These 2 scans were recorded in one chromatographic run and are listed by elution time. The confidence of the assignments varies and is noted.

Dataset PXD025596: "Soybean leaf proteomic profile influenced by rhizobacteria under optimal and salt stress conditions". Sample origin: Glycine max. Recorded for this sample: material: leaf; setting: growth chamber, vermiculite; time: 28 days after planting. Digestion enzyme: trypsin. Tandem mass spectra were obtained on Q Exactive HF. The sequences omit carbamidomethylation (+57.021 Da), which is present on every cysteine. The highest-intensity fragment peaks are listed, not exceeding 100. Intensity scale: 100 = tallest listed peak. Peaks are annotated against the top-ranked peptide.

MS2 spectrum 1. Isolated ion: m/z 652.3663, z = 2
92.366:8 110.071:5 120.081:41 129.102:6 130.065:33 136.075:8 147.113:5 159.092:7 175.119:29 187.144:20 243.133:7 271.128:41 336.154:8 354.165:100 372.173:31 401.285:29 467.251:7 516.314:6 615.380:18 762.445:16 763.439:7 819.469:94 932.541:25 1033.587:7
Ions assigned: 120.081: imm F | 175.119: y1 | 615.380: y5 | 762.445: y6 | 932.541: y8
First choice: GLGGSAVFVARNR (75%)

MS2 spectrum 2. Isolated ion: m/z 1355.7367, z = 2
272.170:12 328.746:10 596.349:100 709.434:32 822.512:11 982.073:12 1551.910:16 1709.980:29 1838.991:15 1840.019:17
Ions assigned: 272.170: y2 | 596.349: y6 | 709.434: y7 | 822.512: y8 | 1551.910: y15 | 1709.980: y17 | 1838.991: y18
First choice: GFLGQQQLESALTGMDLVIIPAGVPR (90%)
Chemical formula: C121H200N32O36S; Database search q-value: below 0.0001